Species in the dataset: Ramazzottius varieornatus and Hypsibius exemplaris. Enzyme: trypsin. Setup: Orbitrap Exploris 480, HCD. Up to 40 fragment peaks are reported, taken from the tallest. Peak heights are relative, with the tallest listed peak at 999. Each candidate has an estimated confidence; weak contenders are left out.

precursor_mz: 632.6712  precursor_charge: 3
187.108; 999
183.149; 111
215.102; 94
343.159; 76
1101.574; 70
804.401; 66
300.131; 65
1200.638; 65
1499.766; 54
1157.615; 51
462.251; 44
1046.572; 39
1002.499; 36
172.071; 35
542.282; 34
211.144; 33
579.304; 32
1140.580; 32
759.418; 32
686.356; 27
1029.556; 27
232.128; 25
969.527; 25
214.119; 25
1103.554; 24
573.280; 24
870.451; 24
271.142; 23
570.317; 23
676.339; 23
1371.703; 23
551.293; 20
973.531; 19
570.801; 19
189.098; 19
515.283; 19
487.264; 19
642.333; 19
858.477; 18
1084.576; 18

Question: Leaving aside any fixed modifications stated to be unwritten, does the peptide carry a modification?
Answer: No reportable modification.

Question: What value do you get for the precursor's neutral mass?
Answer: M = (m/z − 1.00728) × 3 = 1894.992 Da.

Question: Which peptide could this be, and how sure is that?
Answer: DVQPVHQPTVVNGQPLPA
Confidence: 99%

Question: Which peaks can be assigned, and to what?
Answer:
172.07 → int. NG
183.15 → int. PL-CO
187.11 → y2
211.14 → int. PL
214.12 → int. VN
215.10 → b2
271.14 → int. VNG
300.13 → int. NGQ
343.16 → b3
542.28 → b10-H2O(2+)
551.29 → b10(2+)
676.34 → b6
686.36 → b13(2+)
804.40 → b7
1002.50 → b9
1101.57 → b10
1200.64 → b11
1371.70 → b13
1499.77 → b14

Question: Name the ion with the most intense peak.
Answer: The peak at m/z 187.108 is assigned to y2, which represents the last 2 residues (PA), charge 1+.

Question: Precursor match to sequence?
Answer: Computed m/z 632.6706, giving +0.9 ppm error.

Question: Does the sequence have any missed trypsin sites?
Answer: It has none.

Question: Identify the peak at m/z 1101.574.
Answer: The peak at m/z 1101.574 is b10: the first 10 residues (DVQPVHQPTV), charge 1+.